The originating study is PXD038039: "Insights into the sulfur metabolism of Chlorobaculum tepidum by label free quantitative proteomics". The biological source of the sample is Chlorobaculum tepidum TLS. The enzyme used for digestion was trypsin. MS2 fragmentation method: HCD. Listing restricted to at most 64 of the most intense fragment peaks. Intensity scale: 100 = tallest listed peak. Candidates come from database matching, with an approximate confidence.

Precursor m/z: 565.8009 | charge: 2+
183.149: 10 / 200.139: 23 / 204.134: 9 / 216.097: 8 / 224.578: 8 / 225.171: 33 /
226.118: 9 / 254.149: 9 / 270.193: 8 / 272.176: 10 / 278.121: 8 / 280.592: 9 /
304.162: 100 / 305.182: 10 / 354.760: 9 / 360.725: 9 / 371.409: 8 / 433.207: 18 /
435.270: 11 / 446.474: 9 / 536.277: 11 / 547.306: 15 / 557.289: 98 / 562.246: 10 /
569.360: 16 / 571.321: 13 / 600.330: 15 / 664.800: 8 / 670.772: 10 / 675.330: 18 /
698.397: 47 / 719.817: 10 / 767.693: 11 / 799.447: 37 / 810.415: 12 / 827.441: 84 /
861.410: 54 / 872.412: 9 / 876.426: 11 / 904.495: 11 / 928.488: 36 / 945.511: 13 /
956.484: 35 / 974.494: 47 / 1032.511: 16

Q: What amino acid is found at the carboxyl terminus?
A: Arginine (R)

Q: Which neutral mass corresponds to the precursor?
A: 1129.587 Da, where the mass equals 2 times (m/z − 1.00728).

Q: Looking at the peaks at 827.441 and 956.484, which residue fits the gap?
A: Taking the difference yields 129.043, in agreement with glutamate (E), residue mass 129.043.

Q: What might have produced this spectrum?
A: RIWIEEER
Posterior probability: 99%

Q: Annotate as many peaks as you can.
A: 304.162 -> y2 | 557.289 -> precursor-NH3(2+) | 827.441 -> b6 | 861.410 -> y6 | 698.397 -> b5 | 974.494 -> y7 | 799.447 -> a6 | 928.488 -> a7 | 956.484 -> b7 | 433.207 -> y3 | 675.330 -> y5 | 569.360 -> b4 | 810.415 -> b6-NH3 | 562.246 -> y4 | 270.193 -> b2

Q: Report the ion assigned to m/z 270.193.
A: m/z 270.193 is identified as b2, representing the first 2 residues (RI), charge 1+.

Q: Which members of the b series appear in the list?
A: b2, b4, b5, b6 and b7.

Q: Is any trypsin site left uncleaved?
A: 1 missed: after R1.

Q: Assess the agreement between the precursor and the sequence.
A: m/z calculated: 565.8013. Resulting error: -0.7 ppm.